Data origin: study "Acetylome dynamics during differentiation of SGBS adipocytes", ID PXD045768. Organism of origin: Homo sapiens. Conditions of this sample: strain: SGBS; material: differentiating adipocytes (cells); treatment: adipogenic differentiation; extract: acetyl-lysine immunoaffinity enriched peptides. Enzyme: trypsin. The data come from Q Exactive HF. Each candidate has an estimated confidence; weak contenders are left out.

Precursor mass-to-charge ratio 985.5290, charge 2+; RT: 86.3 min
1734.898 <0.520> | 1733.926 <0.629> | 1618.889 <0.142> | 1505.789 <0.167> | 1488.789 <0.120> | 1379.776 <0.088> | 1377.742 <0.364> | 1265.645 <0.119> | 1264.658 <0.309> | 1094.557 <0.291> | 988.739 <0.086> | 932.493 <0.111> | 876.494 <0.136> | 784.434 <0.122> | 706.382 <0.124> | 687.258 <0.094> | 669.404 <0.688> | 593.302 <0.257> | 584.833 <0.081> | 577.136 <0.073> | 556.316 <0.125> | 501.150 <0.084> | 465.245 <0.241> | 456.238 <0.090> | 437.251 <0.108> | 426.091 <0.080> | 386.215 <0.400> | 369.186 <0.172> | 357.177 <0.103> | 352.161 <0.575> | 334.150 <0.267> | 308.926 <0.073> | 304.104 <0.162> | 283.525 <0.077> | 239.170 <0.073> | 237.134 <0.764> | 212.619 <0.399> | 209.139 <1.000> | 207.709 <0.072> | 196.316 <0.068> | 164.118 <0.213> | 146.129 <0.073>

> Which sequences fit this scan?
HVDIQLK[+42.0106]YFDLGLPNR (high, 99%)

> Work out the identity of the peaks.
mz,ion
209.139,a(2)
237.134,b(2)
334.150,b(3)-H2O
352.161,b(3)
357.177,int(DIQ)
369.186,y(3)-NH3
386.215,y(3)
437.251,a(4)
465.245,b(4)
556.316,y(5)
593.302,b(5)
669.404,y(6)
706.382,b(6)
784.434,y(7)
876.494,b(7)
1094.557,y(9)
1264.658,y(10)
1377.742,y(11)
1488.789,y(12)-NH3
1505.789,y(12)
1618.889,y(13)
1733.926,y(14)

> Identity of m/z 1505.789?
m/z 1505.789: y(12), the last 12 residues (QLKYFDLGLPNR), charge 1+.

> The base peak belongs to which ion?
The peak at m/z 209.139 is assigned to a(2), which represents the first 2 residues (HV), charge 1+, minus CO.

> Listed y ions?
y3, y5, y6, y7, y9, y10, y11, y12, y13 and y14.

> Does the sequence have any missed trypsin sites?
No, none.